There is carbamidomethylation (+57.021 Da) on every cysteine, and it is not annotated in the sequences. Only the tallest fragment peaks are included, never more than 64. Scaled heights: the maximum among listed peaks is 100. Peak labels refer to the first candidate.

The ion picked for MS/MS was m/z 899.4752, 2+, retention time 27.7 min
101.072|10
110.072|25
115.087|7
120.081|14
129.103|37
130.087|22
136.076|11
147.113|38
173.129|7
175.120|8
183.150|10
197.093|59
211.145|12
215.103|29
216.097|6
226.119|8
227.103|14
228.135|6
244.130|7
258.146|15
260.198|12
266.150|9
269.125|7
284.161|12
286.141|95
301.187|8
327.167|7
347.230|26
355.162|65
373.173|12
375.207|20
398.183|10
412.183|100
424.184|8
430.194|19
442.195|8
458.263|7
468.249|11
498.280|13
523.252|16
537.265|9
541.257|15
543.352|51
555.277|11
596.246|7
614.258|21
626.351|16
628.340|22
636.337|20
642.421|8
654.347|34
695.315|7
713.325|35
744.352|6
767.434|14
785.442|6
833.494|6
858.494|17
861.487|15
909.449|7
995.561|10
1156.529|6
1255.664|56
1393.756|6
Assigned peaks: imm(H) 110.072, y1-H2O 129.103, y1-NH3 130.087, imm(Y) 136.076, y1 147.113, internal IP-CO 183.150, b2-H2O 197.093, internal IP 211.145, b2 215.103, internal ASG 216.097, a3 258.146, y2 260.198, internal PVS-H2O 266.150, internal PVS 284.161, b3 286.141, y3 347.230, b4-H2O 355.162, b4 373.173, internal PYH 398.183, b5-H2O 412.183, b5 430.194, y9 2+ 498.280, y5 543.352, internal PYHSE 614.258, y11 2+ 628.340, y6 642.421, internal PYHSEV 713.325, y8 858.494, y9 995.561, b11 1156.529, y11 1255.664
Likeliest peptide: (+42.01)-TAASGIPYHSEVPVSLK
How sure: very high
Alternatives: none found
Elemental formula: C81H128N20O26
Error: +2.8 ppm
Backbone bonds with an ion: 12 of 16
Source protein: Spectrin beta chain, non-erythrocytic 1 (SPTBN1, Q01082)
Location: 2242-2258
Precursor neutral mass: 1796.936 Da

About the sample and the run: The sample material stems from Homo sapiens. enzyme=trypsin. Fragmentation was done with HCD.